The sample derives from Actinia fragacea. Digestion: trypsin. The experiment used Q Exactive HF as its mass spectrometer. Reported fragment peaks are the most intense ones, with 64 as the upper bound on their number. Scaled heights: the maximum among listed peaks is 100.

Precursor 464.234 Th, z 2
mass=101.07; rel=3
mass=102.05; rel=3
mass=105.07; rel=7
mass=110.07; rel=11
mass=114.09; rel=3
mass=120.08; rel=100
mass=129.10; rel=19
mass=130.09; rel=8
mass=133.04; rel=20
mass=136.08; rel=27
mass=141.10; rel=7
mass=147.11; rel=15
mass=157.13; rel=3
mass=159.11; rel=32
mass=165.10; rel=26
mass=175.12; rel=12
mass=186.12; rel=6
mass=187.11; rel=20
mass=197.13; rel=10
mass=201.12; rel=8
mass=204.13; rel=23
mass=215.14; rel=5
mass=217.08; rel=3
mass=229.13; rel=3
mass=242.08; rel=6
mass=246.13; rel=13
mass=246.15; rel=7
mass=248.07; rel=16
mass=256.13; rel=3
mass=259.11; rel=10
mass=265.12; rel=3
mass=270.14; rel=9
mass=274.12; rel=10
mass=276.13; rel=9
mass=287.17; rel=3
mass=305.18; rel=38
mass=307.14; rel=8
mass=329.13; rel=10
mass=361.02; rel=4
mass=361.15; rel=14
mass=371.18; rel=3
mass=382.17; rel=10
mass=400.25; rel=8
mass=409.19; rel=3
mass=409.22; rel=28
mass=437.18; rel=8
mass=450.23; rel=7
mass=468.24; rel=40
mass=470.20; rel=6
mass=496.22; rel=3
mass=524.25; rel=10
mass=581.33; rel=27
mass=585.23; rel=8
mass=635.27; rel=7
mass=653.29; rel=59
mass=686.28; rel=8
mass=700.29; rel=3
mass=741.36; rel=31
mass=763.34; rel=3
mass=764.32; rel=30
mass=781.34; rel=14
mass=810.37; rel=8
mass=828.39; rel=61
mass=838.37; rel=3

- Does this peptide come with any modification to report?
  Yes: carbamidomethylation on C3.

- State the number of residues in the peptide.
  The peptide is 8 residues long.

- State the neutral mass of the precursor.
  Neutral mass = 2 × (m/z − 1.00728) = 926.453 Da.

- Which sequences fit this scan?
  VSC(cam)LYTGK
Reliability: 99%
Other candidates: none close

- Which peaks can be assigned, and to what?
  * 147.11 = y1 +K
* 204.13 = y2 +G
* 305.18 = y3 +T
* 468.24 = y4 +Y
* 581.33 = y5 +L
* 741.36 = y6 +C(cam)
* 371.18 = y6^2
* 828.39 = y7 +S
* 187.11 = b2 +VS
* 781.34 = b7
* 129.10 = y1-18
* 130.09 = y1-17
* 186.12 = y2-18
* 287.17 = y3-18
* 450.23 = y4-18
* 810.37 = y7-18
* 329.13 = b3-18
* 763.34 = b7-18
* 159.11 = a2
* 246.13 = internal C(cam)L-28
* 248.07 = internal SC(cam)
* 265.12 = internal YT
* 274.12 = internal C(cam)L
* 361.15 = internal SC(cam)L
* 437.18 = internal C(cam)LY
* 133.04 = imm. C(cam)
* 136.08 = imm. Y